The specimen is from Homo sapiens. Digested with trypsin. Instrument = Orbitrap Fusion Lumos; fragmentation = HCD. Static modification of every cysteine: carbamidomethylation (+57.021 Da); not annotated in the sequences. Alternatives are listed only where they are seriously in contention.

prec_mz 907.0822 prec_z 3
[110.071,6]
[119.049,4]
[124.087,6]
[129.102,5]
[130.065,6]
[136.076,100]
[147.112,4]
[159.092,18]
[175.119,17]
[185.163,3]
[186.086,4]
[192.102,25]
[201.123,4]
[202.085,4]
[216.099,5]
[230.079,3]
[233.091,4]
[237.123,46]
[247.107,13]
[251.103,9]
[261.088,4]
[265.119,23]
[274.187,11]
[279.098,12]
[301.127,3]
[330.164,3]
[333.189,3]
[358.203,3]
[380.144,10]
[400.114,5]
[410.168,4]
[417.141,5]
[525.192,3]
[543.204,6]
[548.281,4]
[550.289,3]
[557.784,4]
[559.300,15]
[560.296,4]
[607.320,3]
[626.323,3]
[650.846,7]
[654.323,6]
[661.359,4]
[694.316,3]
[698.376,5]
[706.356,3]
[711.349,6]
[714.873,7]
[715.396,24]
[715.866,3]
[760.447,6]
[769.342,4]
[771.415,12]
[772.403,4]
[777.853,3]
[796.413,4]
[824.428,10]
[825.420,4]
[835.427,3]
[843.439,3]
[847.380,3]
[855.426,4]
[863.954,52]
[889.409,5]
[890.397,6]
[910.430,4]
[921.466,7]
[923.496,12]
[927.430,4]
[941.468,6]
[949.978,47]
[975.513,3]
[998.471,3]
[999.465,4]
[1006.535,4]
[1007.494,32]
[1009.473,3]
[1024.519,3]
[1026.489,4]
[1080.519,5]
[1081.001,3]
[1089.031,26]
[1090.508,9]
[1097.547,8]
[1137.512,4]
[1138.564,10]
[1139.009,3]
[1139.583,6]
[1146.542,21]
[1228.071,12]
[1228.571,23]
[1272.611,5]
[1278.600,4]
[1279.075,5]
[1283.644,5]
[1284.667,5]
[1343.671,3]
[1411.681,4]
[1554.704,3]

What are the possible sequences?
  YTYDYDGDGQLQSVAVNDRPTWR	0.99

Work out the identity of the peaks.
136.076 imm. Y
159.092 imm. W
175.119 y1
186.086 int. GQ
216.099 int. QS
230.079 int. ND
237.123 a2
247.107 b2-18
251.103 int. YD-28
265.119 b2
279.098 int. YD
358.203 y5(2+)
380.144 int. TYD
410.168 b3-18
525.192 b4-18
543.204 b4
557.784 y9(2+)
559.300 y4
607.320 y10(2+)
650.846 y11(2+)
698.376 y5-17
706.356 y12-17(2+)
714.873 y12(2+)
715.396 y5
771.415 y13(2+)
855.426 y15-17(2+)
863.954 y15(2+)
921.466 y16(2+)
927.430 y7-17
941.468 y17-17(2+)
949.978 y17(2+)
998.471 y18-18(2+)
1007.494 y18(2+)
1080.519 y19-17(2+)
1089.031 y19(2+)
1097.547 y9-17
1137.512 y20-18(2+)
1146.542 y20(2+)
1228.071 y21(2+)
1228.571 y21(2+) 13C
1278.600 y22(2+)
1283.644 y11-17

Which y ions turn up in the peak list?
y1, y4, y5, y9, y10, y11, y12, y13, y15, y16, y17, y18, y19, y20, y21 and y22.

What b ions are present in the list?
b2 and b4.

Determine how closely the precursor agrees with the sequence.
Error -2.3 ppm vs. calculated m/z 907.0843.

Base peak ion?
m/z 136.076 represents imm. Y, namely the immonium ion of tyrosine.